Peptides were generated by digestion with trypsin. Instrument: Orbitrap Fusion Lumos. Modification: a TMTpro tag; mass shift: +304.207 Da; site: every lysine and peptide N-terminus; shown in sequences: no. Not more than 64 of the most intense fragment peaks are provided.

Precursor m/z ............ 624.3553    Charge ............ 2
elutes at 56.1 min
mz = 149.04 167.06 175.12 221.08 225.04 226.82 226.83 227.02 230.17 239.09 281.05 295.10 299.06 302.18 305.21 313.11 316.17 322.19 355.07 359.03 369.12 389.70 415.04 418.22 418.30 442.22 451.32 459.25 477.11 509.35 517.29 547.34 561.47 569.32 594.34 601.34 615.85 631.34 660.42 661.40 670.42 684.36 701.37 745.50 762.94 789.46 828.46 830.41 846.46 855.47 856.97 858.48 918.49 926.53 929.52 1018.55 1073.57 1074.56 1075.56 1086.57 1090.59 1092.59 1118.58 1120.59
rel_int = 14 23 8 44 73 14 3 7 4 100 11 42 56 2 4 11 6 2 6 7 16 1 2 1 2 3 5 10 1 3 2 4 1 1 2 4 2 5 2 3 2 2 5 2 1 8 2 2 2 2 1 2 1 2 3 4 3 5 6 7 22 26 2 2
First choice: IEIEHFR
Certainty: strong
PTMs: only the fixed ones
Molecular formula: C51[13C]7H91N13[15N]2O15
Calculated monoisotopic mass: 1246.6995 Da
Bonds covered: 6 of 6
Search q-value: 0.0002
Residues whose order the peaks leave open: none
Assignments: 175.12 y1, 305.21 intact tag, 322.19 y2, 418.30 b1, 442.22 y3-NH3, 459.25 y3, 547.34 b2, 660.42 b3, 701.37 y5, 789.46 b4, 830.41 y6, 926.53 b5